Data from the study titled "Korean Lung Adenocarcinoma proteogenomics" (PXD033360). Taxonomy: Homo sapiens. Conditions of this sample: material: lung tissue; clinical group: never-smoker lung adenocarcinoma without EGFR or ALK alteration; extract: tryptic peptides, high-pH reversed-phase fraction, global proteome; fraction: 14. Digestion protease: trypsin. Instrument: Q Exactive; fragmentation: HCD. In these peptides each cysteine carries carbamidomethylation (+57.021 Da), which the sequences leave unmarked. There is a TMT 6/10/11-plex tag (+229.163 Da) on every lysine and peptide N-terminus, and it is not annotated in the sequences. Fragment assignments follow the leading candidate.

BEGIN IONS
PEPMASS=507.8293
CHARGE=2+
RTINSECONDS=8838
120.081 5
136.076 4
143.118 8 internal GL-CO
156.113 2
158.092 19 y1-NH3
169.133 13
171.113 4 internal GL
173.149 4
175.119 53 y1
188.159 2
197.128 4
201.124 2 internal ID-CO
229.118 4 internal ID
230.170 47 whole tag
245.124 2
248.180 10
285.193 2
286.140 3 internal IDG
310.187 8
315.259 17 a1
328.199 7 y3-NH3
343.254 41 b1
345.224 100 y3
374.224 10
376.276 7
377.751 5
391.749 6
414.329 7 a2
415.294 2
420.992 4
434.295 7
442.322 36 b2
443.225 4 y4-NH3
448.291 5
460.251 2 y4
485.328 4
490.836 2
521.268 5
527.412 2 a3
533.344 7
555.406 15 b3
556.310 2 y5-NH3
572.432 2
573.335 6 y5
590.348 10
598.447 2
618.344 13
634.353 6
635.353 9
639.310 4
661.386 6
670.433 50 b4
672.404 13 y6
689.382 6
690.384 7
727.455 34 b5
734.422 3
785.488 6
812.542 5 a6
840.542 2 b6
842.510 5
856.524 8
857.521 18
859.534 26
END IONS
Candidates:
#1 LVIDGLR - 90%
#2 IVIDGLR - 10%
Leucine and isoleucine cannot be told apart here.
Mods: only the fixed ones | Chemical formula: C43[13C]4H84N11[15N]O12 | Theoretical neutral mass: 1013.6436 Da | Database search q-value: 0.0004 | Precursor neutral mass: 1013.644 Da